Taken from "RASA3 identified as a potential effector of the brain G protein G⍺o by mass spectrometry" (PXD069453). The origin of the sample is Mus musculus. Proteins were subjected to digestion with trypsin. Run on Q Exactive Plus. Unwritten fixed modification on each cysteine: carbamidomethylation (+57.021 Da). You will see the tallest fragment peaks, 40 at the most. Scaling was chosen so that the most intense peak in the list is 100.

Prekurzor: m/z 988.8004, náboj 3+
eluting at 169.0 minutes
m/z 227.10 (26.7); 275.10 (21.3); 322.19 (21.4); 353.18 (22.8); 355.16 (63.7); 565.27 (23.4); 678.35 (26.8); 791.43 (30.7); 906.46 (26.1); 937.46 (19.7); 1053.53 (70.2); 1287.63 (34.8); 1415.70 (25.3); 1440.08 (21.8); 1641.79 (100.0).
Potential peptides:
#1 EYGSTSSIDVQGVPEQSFFDILNEFR (good, 90%)
Chemical formula: C132H194N32O46; Calculated mass: 2963.3825 Da; Bond coverage: 9 of 25; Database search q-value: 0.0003; Source protein: Signal-induced proliferation-associated 1-like protein 3 (Sipa1l3, G3X9J0); Species: Mus musculus; Observed mass: 2963.379 Da; Order taken from the database: E1-V13, P14-E15, S17-F18, N23-E24, F25-R26
Ion assignments:
m/z 227.10: int PE
m/z 275.10: b2-H2O
m/z 322.19: y2
m/z 355.16: int PEQ
m/z 565.27: y4
m/z 678.35: y5
m/z 791.43: y6
m/z 906.46: y7
m/z 1053.53: y8
m/z 1287.63: y10
m/z 1415.70: y11
m/z 1641.79: y13